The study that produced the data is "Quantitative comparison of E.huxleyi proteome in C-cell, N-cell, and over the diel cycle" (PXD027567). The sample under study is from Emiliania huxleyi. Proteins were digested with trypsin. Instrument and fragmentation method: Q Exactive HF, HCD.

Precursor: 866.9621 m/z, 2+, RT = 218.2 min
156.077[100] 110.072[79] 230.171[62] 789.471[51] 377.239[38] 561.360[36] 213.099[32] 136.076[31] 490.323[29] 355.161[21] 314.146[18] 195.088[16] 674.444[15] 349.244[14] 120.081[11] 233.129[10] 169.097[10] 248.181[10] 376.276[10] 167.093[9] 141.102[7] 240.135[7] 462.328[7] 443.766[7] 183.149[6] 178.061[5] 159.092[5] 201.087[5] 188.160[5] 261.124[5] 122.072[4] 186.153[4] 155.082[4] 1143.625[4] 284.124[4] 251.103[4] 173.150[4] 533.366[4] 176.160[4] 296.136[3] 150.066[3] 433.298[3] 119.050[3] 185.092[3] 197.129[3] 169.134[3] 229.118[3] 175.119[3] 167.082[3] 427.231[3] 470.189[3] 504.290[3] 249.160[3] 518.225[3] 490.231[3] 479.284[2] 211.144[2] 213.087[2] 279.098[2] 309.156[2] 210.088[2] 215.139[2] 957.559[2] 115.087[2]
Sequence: [+229.1629]-FLALDPAADYITGH
Posterior probability: 0.99
Chemical formula: C78[13C]4H122N17[15N]O23; Calculated monoisotopic mass: 1731.9035 Da; Error: +3.6 ppm; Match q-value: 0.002; Source protein: 3-oxoacyl-[acyl-carrier-protein] reductase (EMIHUDRAFT_438770, R1CUW5); Location: 264-277; Protein's organism: Emiliania huxleyi; Precursor neutral mass: 1731.910 Da; Cleavage: one end was not made by the enzyme
Matched peaks: immonium H 110.072 | immonium F 120.081 | immonium Y 136.076 | internal PA-CO 141.102 | y1 156.077 | internal PA 169.097 | internal DP-CO 185.092 | y2-H2O 195.088 | internal IT-H2O 197.129 | internal DP 213.087 | y2 213.099 | internal IT 215.139 | internal LD 229.118 | whole tag 230.171 | internal PAA 240.135 | internal DY-CO 251.103 | internal DY 279.098 | internal DPA 284.124 | y3-H2O 296.136 | y3 314.146 | a1 349.244 | internal DPAA 355.161 | b1 377.239 | y4 427.231 | a2 462.328 | b2 490.323 | internal PAADY 518.225 | a3 533.366 | b3 561.360 | b4 674.444 | b5 789.471 | b7 957.559 | b9 1143.625